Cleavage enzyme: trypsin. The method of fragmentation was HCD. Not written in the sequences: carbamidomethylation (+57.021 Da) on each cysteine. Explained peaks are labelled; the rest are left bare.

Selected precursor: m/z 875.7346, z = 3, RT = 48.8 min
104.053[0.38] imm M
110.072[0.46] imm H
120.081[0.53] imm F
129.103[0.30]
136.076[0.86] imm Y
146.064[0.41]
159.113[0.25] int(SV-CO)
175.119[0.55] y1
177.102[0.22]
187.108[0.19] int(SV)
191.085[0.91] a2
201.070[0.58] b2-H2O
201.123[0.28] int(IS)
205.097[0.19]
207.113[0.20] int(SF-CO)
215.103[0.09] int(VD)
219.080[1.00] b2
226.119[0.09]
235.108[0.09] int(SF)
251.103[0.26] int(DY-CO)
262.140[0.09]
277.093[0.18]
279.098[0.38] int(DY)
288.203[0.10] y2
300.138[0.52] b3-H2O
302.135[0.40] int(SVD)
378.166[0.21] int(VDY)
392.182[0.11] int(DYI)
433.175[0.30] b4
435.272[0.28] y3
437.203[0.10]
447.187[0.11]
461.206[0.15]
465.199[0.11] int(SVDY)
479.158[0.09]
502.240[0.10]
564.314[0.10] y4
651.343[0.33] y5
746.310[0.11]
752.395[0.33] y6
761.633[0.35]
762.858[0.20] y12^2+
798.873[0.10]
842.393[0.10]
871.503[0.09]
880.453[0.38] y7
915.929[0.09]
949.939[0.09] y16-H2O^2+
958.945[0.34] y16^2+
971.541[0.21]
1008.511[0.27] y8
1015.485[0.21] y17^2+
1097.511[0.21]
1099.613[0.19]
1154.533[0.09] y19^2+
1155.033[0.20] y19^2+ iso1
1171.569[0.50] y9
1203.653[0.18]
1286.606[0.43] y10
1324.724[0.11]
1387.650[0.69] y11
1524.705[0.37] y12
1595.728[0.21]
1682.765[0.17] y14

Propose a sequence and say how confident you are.
  MSVDYISFSAHTDYQQTSEFIR, probability 99%

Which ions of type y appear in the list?
y1, y2, y3, y4, y5, y6, y7, y8, y9, y10, y11, y12, y14, y16, y17 and y19.

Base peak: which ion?
At m/z 219.080: b2, corresponding to the first 2 residues (MS), charge 1+.

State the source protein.
Cleavage and polyadenylation specificity factor subunit 3 (CPSF3, Q9UKF6, Homo sapiens), residues 386 to 407 (not unique: other genes encoding it, 1).

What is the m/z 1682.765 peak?
m/z 1682.765 is labelled y14, which refers to the last 14 residues (SAHTDYQQTSEFIR), charge 1+.